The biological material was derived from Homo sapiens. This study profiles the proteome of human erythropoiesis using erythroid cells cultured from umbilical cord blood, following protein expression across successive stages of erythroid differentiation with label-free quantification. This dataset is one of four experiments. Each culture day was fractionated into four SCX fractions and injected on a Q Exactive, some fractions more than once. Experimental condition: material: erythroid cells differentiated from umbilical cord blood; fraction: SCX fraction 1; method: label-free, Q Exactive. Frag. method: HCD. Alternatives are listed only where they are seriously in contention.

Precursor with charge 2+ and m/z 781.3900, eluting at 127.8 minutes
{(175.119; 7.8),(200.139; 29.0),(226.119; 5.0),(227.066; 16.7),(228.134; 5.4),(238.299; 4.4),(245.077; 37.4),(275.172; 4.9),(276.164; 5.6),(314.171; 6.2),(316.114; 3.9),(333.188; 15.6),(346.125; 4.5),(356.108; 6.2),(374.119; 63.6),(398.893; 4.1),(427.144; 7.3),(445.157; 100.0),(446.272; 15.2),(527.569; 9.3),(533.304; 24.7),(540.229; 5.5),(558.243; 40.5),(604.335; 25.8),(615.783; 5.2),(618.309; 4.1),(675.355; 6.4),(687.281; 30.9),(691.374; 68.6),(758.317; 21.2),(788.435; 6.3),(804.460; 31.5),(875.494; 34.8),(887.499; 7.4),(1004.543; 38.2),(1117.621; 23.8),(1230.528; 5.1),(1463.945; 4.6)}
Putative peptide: [+43.0058]-SDQALEALSASLGTR
P(correct): 0.90
Theoretical neutral mass: 1560.7744 Da | Protein match: Calpastatin (CAST, P20810) | Observed mass: 1560.765 Da | Residues whose order the peaks leave open: S1-A4
Annotation:
  175.119 y1
  276.164 y2
  314.171 internal ALE
  333.188 y3
  446.272 y4
  533.304 y5
  558.243 b5
  604.335 y6
  687.281 b6
  691.374 y7
  758.317 b7
  804.460 y8
  875.494 y9
  1004.543 y10
  1117.621 y11